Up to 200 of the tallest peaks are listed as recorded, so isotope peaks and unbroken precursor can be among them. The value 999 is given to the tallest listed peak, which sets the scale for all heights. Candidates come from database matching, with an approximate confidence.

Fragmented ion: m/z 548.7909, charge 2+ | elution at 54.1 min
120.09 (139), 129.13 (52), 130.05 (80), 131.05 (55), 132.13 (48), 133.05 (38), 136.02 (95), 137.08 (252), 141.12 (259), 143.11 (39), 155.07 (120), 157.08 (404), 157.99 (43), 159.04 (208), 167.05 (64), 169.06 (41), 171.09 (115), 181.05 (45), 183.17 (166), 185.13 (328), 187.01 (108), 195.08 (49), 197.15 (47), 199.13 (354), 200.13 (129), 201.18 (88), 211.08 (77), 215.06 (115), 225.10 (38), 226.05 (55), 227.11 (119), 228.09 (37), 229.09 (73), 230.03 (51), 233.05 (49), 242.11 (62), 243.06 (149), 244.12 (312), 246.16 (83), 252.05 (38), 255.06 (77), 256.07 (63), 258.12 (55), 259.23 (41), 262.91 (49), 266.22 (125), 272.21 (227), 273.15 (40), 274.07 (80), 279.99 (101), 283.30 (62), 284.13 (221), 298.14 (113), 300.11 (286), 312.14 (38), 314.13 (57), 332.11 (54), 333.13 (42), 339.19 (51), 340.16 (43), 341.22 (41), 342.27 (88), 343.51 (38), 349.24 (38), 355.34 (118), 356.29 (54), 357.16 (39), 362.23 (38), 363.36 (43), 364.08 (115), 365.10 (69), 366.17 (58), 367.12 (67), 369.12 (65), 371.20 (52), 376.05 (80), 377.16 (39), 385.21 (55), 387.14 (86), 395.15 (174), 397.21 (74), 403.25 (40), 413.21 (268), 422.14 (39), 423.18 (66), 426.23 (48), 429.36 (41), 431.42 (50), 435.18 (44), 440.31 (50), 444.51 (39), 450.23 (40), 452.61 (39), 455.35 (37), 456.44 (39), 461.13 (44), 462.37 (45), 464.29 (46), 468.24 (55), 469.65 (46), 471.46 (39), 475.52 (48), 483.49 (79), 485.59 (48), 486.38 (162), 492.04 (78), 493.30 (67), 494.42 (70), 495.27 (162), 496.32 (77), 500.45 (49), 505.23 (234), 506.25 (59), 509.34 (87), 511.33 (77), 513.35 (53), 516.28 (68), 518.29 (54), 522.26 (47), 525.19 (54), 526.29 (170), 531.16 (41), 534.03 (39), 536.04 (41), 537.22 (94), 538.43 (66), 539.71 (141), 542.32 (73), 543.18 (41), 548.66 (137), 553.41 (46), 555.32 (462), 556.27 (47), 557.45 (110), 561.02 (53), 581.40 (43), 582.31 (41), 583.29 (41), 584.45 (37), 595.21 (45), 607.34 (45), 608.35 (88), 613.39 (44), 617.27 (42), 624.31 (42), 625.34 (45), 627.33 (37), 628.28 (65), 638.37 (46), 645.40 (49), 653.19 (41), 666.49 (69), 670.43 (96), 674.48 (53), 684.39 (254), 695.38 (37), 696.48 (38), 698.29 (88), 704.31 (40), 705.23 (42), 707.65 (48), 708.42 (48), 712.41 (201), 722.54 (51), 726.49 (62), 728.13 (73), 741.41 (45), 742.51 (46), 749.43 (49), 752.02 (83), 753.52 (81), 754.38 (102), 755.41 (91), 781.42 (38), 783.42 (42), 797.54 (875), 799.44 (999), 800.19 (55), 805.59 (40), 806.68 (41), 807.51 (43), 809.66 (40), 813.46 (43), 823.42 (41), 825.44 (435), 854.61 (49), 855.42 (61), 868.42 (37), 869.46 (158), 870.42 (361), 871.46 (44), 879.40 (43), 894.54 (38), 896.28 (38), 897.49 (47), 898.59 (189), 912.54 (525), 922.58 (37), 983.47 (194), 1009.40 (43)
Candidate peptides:
1) SPLSWIEEK[+8.0142] (99%)
Calculated monoisotopic mass: 1095.5692 Da; Intensity explained: 24%; Backbone bonds with an ion: 7 of 8; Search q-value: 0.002; Protein match: Biliverdin reductase A (BLVRA, P53004)
Fragment annotation: 137.08 [y1-H2O], 155.07 [y1], 157.08 [a2], 159.04 [immonium W], 185.13 [b2], 266.22 [y2-H2O], 284.13 [y2], 298.14 [b3], 385.21 [b4], 413.21 [y3], 526.29 [y4], 539.71 [precursor-H2O^2], 684.39 [b6], 712.41 [y5], 781.42 [y6-H2O], 799.44 [y6], 813.46 [b7], 894.54 [y7-H2O], 912.54 [y7]

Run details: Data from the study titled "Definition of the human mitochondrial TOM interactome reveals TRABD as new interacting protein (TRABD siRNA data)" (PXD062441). The material is from Homo sapiens. Experimental condition: strain: HEK293 Flp-In T-REx; material: whole cell lysate; medium: SILAC DMEM high glucose with 10% dialyzed FBS; time: 72 h after siRNA transfection; silac mix: TRABD siRNA versus non-targeting siRNA. The sample was digested using trypsin. Data were collected with HCD fragmentation on Orbitrap Ascend. The fragment scans are low resolution (about ±0.5 m/z).